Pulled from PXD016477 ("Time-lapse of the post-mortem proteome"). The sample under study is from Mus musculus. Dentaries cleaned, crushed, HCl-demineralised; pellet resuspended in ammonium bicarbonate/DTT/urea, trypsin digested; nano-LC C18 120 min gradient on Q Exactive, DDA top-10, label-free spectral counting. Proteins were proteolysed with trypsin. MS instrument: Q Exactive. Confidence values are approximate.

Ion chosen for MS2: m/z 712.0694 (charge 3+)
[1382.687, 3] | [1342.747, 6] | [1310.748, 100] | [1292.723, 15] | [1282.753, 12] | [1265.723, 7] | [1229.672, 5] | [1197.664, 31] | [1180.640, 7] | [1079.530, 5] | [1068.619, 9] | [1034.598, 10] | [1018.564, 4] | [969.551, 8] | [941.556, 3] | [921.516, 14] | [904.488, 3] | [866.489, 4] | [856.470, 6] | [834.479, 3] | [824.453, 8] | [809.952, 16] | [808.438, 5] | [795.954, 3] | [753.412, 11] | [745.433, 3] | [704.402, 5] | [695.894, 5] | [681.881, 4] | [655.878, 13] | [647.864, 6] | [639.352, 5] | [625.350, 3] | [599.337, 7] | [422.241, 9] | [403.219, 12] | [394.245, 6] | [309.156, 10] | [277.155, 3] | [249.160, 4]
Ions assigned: y4 = 403.219 | y8 = 824.453 | b2 +LY = 277.155 | b7 = 856.470 | b8 +L = 969.551 | b9 +V = 1068.619 | b10 +E = 1197.664 | b10(2+) = 599.337 | b11 +I = 1310.748 | b11(2+) = 655.878 | b12(2+) +P = 704.402 | b14(2+) +PN = 809.952 | b15(2+) +L = 866.489 | b10-17 = 1180.640 | b12-17(2+) = 695.894 | a2 = 249.160 | a8 = 941.556 | a11 = 1282.753 | internal-PPN = 309.156 | internal-IPPN = 422.241
Match: LYISKNHLVEIPPNLPSSL
Match probability: 0.99
PTMs: none | Elemental formula: C99H160N24O28 | Calculated mass: 2133.1834 Da | Precursor error: +1.4 ppm | Explained intensity: 69% | Cleavages seen: 9 of 18 | Organism: Mus musculus | Precursor neutral mass: 2133.186 Da | Termini: one end was not made by the enzyme